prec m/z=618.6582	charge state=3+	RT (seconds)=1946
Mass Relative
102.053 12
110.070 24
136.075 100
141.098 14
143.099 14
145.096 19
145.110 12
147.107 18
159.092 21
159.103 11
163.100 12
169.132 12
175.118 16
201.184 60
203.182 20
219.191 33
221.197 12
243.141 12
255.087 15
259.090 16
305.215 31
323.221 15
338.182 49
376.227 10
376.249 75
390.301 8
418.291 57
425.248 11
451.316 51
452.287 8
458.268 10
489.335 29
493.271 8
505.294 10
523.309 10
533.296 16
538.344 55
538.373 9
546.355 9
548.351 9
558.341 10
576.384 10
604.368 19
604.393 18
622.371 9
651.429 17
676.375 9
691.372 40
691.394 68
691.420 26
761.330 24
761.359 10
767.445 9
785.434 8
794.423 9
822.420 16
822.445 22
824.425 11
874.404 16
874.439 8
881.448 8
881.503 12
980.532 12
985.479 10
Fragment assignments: y(1) 175.118, y(2) 338.182, y(6) 761.330, y(7) 874.404, b(1) 418.291, b(2) 604.368, b(3) 767.445, b(5) 980.532, a(1) 390.301, a(2) 576.384, Imm-H 110.070, Imm-Y 136.075, Imm-W 159.092
Assignment: [iTRAQ8plex]-IWYNVLGNHDYR
Conf.: 99%
Other candidates: none in contention
Theoretical neutral mass: 1852.9527 Da | Precursor mass error: +0.0 ppm | Share of listed intensity explained: 27% | Backbone bonds with an ion: 7 of 11 | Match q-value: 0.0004 | Stretches of unproven order: N4-V5, G7-D10

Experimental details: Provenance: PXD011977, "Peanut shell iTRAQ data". The sample is from Arachis hypogaea. Sample details: run type: fraction series; material: shell; extract: high-pH reversed-phase peptide fraction; itraq channels: mixed treatment conditions. Digestion was done with trypsin. Mass spectrometer used: TripleTOF 5600.